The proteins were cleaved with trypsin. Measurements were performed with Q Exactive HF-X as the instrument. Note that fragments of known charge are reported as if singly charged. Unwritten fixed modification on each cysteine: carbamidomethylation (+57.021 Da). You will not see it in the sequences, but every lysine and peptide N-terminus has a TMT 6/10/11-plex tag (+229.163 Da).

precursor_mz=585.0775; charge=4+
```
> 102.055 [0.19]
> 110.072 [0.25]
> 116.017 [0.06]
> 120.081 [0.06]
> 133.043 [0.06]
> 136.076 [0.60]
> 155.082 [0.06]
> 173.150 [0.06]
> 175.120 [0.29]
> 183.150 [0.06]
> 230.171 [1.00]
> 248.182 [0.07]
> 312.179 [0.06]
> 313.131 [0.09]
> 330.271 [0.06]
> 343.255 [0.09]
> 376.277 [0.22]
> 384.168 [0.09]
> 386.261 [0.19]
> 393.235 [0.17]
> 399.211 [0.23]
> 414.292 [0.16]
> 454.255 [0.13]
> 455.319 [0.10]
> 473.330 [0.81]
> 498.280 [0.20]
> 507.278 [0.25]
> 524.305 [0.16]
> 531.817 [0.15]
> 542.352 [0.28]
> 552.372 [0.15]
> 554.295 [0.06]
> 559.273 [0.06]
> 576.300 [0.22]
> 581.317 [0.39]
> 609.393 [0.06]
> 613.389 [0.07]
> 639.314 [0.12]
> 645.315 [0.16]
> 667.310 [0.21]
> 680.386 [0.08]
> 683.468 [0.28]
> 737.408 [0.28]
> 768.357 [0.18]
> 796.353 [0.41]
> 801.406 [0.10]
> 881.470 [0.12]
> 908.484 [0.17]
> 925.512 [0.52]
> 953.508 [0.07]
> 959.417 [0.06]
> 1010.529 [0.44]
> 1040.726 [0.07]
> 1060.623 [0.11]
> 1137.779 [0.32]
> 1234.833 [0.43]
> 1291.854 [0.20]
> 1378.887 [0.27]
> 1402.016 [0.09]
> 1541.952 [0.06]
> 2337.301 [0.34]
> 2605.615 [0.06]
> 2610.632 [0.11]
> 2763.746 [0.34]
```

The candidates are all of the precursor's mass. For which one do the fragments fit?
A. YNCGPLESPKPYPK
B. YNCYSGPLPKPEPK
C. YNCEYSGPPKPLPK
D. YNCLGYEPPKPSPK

Selected: C, YNCEYSGPPKPLPK. b and y ions matched to peaks: 5 for A, 5 for B, 14 for C and 5 for D.

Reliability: 0.99
Annotation:
intact tag	230.171
y_2	473.330
imm. Y	136.076
y_7	1234.833
b_4	796.353
precursor	2337.301
y_6	1137.779
y_4	683.468
y_9	1378.887
b_2	507.278
y_1	376.277
b_3	667.310
y_8	1291.854
imm. E	102.055
a_4	768.357
b_1	393.235
PPK internal	552.372
a_3	639.314
y_2-H2O	455.319
y_5	1040.726
GPPK internal	609.393
imm. C(cam)	133.043
y_10	1541.952
b_5	959.417